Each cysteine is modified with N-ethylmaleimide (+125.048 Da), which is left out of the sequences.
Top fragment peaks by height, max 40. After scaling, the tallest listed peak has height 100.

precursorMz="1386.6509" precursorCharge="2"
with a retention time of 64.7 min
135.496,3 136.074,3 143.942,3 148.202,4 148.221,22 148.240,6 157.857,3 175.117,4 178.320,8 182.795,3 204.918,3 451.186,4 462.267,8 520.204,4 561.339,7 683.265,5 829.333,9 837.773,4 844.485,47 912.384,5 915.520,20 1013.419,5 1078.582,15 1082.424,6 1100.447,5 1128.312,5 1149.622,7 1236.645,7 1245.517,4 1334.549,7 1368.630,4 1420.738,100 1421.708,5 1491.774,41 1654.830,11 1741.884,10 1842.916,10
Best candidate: DTYASYGATTSYAPSSAYAPSVVSTVR - 0.99
Mods: none
Elemental formula: C122H182N30O44
Precursor mass error: -1.9 ppm
Bond coverage: 15 of 26
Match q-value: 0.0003
Stretches of unproven order: D1-A4, S5-A8, P14-S15, P20-V22, S24-V26
Assignments:
135.496,3 [?] 136.074,3 [Y immonium] 143.942,3 [?] 148.202,4 [?] 148.221,22 [?] 148.240,6 [?] 157.857,3 [?] 175.117,4 [y1] 178.320,8 [?] 182.795,3 [?] 204.918,3 [?] 451.186,4 [b4] 462.267,8 [y4] 520.204,4 [b5-H2O] 561.339,7 [y5] 683.265,5 [b6-H2O] 829.333,9 [b8] 837.773,4 [?] 844.485,47 [y8] 912.384,5 [?] 915.520,20 [y9] 1013.419,5 [b10-H2O] 1078.582,15 [y10] 1082.424,6 [?] 1100.447,5 [b11-H2O] 1128.312,5 [?] 1149.622,7 [y11] 1236.645,7 [y12] 1245.517,4 [?] 1334.549,7 [b13-H2O] 1368.630,4 [?] 1420.738,100 [y14] 1421.708,5 [?] 1491.774,41 [y15] 1654.830,11 [y16] 1741.884,10 [y17] 1842.916,10 [y18]

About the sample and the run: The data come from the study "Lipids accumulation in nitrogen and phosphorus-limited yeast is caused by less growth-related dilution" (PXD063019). Species in the dataset: Yarrowia lipolytica and Rhodotorula toruloides. Conditions of this sample: strain: IFO0880; material: cells; method: label-free data-dependent acquisition, Orbitrap Fusion Lumos. Peptides were produced with trypsin as the protease. The experiment used HCD for fragmentation.